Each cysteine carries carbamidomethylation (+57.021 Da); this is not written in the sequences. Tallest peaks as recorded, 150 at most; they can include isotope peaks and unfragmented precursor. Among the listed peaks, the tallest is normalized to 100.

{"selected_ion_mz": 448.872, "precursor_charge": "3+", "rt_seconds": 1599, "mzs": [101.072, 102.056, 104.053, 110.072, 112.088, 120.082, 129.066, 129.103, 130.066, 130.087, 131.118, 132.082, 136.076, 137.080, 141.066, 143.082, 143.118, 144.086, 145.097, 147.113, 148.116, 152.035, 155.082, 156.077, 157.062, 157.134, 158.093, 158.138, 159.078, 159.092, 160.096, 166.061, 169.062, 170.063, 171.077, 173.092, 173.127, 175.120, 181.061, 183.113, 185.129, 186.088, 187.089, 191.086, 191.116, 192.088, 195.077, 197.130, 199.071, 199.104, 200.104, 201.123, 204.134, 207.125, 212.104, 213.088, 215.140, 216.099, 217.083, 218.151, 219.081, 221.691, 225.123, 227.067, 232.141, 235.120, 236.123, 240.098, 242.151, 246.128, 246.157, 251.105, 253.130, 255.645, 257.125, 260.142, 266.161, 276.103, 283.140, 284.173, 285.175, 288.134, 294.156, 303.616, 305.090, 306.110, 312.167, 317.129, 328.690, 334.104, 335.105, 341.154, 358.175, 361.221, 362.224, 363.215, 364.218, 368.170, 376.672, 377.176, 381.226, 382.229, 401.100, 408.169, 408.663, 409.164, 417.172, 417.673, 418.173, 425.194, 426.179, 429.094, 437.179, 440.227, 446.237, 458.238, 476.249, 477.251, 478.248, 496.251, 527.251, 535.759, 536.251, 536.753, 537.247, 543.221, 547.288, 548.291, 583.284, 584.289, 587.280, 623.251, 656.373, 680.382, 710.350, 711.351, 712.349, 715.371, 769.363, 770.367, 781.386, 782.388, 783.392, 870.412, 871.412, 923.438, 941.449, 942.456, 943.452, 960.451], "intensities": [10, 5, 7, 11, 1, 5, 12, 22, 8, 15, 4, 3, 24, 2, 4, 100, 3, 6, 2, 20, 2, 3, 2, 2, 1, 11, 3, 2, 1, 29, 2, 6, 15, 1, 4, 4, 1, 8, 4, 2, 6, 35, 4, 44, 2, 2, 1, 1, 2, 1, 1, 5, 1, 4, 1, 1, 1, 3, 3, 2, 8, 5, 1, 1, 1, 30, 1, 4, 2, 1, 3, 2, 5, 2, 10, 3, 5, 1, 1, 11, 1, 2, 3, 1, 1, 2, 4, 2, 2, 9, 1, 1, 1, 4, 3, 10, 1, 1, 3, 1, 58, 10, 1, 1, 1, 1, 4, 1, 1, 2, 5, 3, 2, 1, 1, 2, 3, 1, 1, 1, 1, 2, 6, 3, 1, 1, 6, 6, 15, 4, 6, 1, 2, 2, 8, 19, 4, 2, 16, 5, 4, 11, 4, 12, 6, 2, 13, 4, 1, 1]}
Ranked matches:
1. SMGQATWSDPHK 0.99
PTMs: none; Formula: C57H85N17O19S; Calculated monoisotopic mass: 1343.5928 Da; Share of listed intensity explained: 41%; Bond coverage: 10 of 11; Residues the ladder does not order: S1-M2
Identified fragments:
y1 +K 147.113
y2 +H 284.173
y3 +P 381.226
y3++ 191.116
y4 +D 496.251
y5 +S 583.284
y6 +W 769.363
y7 +T 870.412
y8 +A 941.449
b2 +SM 219.081
b3 +G 276.103
y1-H2O 129.103
y1-NH3 130.087
y2-H2O 266.161
y3-H2O 363.215
y5-H2O++ 283.140
y6-NH3++ 376.672
y8-H2O 923.438
a2 191.086
internal GQA 257.125
internal MGQ 317.129
internal GQAT 358.175
internal SDPH 437.179
imm Q 101.072
imm M 104.053
imm H 110.072
imm W 159.092
y1 isotope 148.116
imm W isotope 160.096
a2 isotope 192.088
y2 isotope 285.175
y3-H2O isotope 364.218
y6-NH3++ isotope 377.176
y3 isotope 382.229
y5 isotope 584.289
y6 isotope 770.367
y7 isotope 871.412
y8 isotope 942.456
y8 2nd isotope 943.452

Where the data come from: The analysed material came from Homo sapiens. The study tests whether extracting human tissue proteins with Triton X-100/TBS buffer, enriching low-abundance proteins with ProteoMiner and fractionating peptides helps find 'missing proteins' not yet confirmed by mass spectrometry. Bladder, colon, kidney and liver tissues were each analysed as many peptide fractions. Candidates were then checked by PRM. Note that fragmentation was by HCD.